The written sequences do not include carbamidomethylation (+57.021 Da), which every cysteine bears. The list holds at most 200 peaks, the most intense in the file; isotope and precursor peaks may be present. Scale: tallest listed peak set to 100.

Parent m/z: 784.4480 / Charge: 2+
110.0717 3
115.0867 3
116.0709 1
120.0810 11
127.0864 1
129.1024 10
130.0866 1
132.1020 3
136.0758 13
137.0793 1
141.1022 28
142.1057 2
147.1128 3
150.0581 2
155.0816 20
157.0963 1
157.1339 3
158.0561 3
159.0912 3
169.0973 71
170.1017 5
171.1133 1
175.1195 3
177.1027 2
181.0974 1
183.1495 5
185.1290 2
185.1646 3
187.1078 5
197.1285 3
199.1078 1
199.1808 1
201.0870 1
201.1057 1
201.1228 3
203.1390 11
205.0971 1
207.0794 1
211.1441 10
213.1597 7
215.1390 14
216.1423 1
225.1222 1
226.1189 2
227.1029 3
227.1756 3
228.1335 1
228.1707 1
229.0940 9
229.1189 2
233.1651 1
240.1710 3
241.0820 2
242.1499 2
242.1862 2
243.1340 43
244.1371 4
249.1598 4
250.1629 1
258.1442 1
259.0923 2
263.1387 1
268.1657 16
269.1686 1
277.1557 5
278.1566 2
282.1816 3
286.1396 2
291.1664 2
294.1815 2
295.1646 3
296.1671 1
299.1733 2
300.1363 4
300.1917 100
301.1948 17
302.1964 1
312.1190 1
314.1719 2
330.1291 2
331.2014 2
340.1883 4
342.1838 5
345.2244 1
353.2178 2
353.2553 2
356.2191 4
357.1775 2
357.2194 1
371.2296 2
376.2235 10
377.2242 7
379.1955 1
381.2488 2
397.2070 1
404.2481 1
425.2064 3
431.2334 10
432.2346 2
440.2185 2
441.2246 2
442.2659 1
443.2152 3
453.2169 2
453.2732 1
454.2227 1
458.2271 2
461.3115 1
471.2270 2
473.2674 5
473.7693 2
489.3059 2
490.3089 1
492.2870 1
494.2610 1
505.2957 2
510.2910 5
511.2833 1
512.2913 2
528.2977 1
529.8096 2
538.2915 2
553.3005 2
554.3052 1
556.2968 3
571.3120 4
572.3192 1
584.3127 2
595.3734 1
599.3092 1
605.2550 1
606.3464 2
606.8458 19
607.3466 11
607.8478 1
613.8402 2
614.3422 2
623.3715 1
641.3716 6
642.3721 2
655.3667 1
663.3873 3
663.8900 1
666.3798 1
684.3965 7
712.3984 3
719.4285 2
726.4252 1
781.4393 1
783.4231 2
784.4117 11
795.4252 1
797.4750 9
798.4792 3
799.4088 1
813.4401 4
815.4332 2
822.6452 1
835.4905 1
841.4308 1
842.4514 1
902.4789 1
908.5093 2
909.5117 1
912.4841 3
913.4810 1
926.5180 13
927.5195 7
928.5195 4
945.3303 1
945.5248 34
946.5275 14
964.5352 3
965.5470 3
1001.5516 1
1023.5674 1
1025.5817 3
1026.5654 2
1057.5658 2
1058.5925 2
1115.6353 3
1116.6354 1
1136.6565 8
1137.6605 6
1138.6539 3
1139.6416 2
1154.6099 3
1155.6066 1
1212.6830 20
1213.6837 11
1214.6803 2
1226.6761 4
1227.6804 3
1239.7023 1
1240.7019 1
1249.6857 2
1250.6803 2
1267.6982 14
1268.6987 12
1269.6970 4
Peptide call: LEIPGLPELTTLGSK (high, 99%)
Molecular formula: C71H122N16O23
Theoretical neutral mass: 1566.8869 Da
Mass error: -3.5 ppm
Explained intensity: 27%
Bond coverage: 11 of 14
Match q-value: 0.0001
Taxon: Nematostella vectensis
Explained peaks: 243.13 b2, 945.52 y9, 1212.68 y12, 606.85 y12^2, 268.17 IPG internal, 215.14 a2, 946.53 y9 M+1, 1213.68 y12 M+1, 607.35 PGLPEL internal, 129.10 y1-H2O, 510.29 b5, 473.27 y9^2, 356.22 b3, 244.14 b2 M+1, 340.19 EIP internal, 1115.64 y11, 663.39 y13^2, 147.11 y1, 381.25 IPGL internal, 473.77 y9^2 M+1, 529.81 y10^2, 606.35 y6, 505.30 y5, 291.17 y3, 719.43 y7, 1214.68 y12 M+2, 404.25 y4, 269.17 IPG internal M+1, 494.26 PGLPE internal, 1116.64 y11 M+1, 130.09 y1-NH3, 216.14 a2 M+1, 357.22 b3 M+1, 623.37 b6, 258.14 LGS internal, 492.29 b5-H2O, 655.37 PELTTL internal, 397.21 EIPG internal, 225.12 b2-H2O, 453.27 b4, 663.89 y13^2 M+1

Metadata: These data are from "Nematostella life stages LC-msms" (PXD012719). The specimen is from Nematostella vectensis. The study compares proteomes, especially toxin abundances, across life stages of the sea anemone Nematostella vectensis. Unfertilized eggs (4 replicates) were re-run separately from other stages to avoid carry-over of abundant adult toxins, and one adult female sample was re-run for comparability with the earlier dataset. Digestion: trypsin. Which instrument and fragmentation? Q Exactive and HCD.